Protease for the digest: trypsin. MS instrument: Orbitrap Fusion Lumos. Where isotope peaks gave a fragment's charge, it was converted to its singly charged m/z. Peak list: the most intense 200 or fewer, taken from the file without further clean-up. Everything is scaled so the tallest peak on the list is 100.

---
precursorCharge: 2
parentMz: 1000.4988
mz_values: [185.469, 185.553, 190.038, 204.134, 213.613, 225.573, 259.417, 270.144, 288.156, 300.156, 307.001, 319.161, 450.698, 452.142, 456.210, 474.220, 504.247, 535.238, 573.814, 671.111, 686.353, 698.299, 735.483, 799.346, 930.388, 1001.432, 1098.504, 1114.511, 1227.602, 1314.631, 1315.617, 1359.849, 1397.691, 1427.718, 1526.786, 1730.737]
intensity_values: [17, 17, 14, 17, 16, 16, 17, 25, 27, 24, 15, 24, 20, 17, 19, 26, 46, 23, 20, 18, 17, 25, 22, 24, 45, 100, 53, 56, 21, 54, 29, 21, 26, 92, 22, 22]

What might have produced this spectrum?
SSLADVLSILAMTYSEN(+0.98)GK
ID confidence: 99%

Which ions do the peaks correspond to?
mz,ion
204.134,y2
270.144,b3-H2O
288.156,b3
300.156,internal LAD
319.161,y3
456.210,b5-H2O
474.220,b5
535.238,y5
698.299,y6
799.346,y7
930.388,y8
1114.511,y10
1227.602,y11
1314.631,y12
1427.718,y13
1526.786,y14

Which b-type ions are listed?
b3 and b5.

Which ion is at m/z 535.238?
m/z 535.238 is identified as y5, representing the last 5 residues (SENGK), charge 1+.

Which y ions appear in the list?
y2, y3, y5, y6, y7, y8, y10, y11, y12, y13 and y14.